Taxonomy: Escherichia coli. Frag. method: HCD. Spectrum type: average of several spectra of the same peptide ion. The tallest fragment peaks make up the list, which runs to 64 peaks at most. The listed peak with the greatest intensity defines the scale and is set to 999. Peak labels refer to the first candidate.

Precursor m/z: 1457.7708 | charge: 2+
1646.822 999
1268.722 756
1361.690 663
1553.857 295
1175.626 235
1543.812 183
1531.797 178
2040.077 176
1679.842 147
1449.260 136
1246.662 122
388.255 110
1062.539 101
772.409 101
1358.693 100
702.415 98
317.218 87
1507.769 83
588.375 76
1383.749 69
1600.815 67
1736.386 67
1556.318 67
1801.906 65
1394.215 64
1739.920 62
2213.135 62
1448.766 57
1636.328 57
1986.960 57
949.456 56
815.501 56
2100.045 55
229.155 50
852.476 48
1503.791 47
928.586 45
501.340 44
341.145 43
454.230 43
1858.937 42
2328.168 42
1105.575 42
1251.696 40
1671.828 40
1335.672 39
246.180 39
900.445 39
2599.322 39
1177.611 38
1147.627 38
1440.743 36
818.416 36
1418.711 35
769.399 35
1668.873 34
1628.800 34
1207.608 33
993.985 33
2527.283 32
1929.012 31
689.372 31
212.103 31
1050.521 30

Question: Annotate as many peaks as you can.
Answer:
y2	246.180
y3	317.218
y4	388.255
y5	501.340
y6	588.375
y7	702.415
y8	815.501
y9	928.586
y12	1268.722
y13	1383.749
y15	1553.857
y16	1668.873
y17	1739.920
b5	689.372
b6	818.416
b7	949.456
b8	1062.539
b9	1175.626
b10	1246.662
b11	1361.690
b12	1418.711
b13	1531.797
b14	1646.822
b17	1986.960
b17^2+	993.985
b18	2100.045
b18^2+	1050.521
b19	2213.135
b21^2+	1207.608
b22	2527.283
y2-NH3	229.155
y12-NH3	1251.696
b14-H2O	1628.800
a9	1147.627
a13	1503.791
prec-H2O^2+	1448.766
prec-NH3^2+	1449.260
PN internal	212.103
PNE internal	341.145
PNEL internal	454.230

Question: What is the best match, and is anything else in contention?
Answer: LQQYREMLIADGIDPNELLNSLAAVK
P(correct): 99%

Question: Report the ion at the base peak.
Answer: The ion b14 gives the peak at m/z 1646.822; it corresponds to the first 14 residues (LQQYREMLIADGID), charge 1+.

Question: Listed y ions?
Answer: y2, y3, y4, y5, y6, y7, y8, y9, y12, y13, y15, y16 and y17.

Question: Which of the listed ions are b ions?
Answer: b5, b6, b7, b8, b9, b10, b11, b12, b13, b14, b17, b18, b19, b21 and b22.

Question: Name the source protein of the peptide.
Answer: DNA-binding protein H-NS (hns, P0ACF8), residues 58 to 83.